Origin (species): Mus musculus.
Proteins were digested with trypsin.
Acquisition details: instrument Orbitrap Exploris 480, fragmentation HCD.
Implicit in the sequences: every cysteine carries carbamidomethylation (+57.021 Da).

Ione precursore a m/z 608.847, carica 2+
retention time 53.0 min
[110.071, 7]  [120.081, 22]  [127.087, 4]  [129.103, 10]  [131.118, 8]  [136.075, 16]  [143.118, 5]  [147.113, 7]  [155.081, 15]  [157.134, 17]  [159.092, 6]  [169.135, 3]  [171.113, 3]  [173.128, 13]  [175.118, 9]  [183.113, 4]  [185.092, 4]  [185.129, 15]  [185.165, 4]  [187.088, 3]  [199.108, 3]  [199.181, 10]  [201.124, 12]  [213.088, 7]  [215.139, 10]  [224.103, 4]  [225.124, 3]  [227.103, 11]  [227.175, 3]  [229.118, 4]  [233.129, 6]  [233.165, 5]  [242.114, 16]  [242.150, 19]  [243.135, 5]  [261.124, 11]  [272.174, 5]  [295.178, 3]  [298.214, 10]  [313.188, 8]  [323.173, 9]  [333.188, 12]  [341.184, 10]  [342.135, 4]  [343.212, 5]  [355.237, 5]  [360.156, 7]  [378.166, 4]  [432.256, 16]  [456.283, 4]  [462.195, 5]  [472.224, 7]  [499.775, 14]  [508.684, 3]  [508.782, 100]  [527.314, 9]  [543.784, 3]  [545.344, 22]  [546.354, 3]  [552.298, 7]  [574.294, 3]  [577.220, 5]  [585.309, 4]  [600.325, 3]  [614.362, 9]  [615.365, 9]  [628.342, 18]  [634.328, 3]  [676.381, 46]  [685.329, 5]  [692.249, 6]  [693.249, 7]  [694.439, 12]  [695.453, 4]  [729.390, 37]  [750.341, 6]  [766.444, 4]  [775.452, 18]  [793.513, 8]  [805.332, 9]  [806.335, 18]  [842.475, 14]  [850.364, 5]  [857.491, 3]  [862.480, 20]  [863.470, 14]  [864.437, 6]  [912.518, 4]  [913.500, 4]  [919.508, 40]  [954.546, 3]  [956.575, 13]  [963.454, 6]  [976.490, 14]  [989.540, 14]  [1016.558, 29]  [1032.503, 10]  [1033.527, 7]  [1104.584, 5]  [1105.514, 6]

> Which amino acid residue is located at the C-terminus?
The residue is arginine (R).

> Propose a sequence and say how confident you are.
LSPGSVMLVSAR
Conf.: highly likely

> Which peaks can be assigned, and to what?
- 173.128: a2
- 175.118: y1
- 183.113: b2-18
- 201.124: b2
- 224.103: internal SPG-18
- 242.114: internal SPG
- 333.188: y3
- 341.184: internal PGSV
- 432.256: y4
- 472.224: internal PGSVM
- 499.775: y10-18^2
- 508.782: y10^2
- 543.784: y11-17^2
- 545.344: y5
- 552.298: y11^2
- 585.309: internal PGSVML
- 600.325: precursor-17^2
- 676.381: y6
- 775.452: y7
- 862.480: y8
- 919.508: y9
- 1016.558: y10

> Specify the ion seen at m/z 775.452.
m/z: 775.452 | Ion: y7 | Description: the last 7 residues (VMLVSAR), charge 1+

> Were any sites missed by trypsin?
The peptide contains none.

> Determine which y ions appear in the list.
y1, y3, y4, y5, y6, y7, y8, y9, y10 and y11.

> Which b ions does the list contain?
b2.